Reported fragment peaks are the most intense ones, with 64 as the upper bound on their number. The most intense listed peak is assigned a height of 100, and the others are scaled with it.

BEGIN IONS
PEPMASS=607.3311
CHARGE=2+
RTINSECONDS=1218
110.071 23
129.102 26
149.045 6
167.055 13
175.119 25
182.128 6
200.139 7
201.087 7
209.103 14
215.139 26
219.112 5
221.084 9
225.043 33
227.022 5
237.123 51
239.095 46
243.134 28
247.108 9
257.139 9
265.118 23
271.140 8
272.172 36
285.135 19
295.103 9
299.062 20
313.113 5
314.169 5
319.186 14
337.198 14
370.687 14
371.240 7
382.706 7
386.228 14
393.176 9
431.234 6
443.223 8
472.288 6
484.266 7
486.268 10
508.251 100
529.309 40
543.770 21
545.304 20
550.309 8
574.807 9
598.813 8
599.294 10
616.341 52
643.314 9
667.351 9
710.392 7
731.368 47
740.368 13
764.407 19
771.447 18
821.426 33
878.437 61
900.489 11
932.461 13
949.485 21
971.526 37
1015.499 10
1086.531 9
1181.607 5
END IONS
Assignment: LEAEK(+114.04)GTVPR
Confidence: 99%
Calculated mass: 1212.6462 Da
Explained intensity: 24%
Cleavages seen: 8 of 9
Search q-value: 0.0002
Observed mass: 1212.648 Da
Order not fixed by the main ion series: L1-E2
Annotated peaks: y1 175.119, a2 215.139, b2 243.134, y2 272.172, b3 314.169, y3 371.240, y6++ 386.228, AEK(+114.04) internal 443.223, y4 472.288, y8++ 486.268, y5 529.309, parent-NH3++ 598.813, y6 771.447, y7 900.489, y8 971.526

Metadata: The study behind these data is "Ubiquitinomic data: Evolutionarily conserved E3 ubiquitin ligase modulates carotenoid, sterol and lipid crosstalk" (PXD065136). The sample comes from Phaffia rhodozyma. Sample details: strain: CBS 6938; genotype: wild type; material: cells; time: 12 h culture; extract: K-ε-GG ubiquitin remnant peptide enrichment. The protease here was trypsin. Peptides were fragmented with HCD and the spectra were recorded on Q Exactive HF-X.